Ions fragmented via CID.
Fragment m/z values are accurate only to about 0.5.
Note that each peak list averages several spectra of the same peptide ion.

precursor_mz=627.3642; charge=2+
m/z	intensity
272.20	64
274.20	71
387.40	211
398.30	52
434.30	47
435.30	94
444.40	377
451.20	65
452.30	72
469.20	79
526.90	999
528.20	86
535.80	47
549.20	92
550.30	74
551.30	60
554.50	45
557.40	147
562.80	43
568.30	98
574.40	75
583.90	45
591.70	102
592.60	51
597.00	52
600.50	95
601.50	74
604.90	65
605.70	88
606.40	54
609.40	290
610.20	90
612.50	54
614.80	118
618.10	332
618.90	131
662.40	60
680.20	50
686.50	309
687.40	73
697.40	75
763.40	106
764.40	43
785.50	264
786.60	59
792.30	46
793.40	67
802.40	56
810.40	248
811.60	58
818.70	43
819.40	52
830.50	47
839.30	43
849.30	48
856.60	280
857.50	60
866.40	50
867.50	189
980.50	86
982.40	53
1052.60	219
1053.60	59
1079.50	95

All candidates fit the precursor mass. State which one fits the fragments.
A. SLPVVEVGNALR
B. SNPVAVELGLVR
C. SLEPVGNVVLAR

B (SNPVAVELGLVR). The matched b and y ions number 5 for A, 18 for B and 6 for C.

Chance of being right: 99%
Labelled peaks:
y2: 274.20
y3: 387.40
y4: 444.40
y5: 557.40
y6: 686.50
y7: 785.50
y8: 856.60
y10: 1052.60
y10++: 526.90
y11++: 583.90
b4: 398.30
b5: 469.20
b6: 568.30
b7: 697.40
b8: 810.40
b9: 867.50
b10: 980.50
b11: 1079.50
b5-H2O: 451.20
b5-NH3: 452.30
b8-H2O: 792.30
b8-NH3: 793.40
precursor-H2O++: 618.10
y6 iso1: 687.40
y7 iso1: 786.60
b8 iso1: 811.60
y8 iso1: 857.50
y10 iso1: 1053.60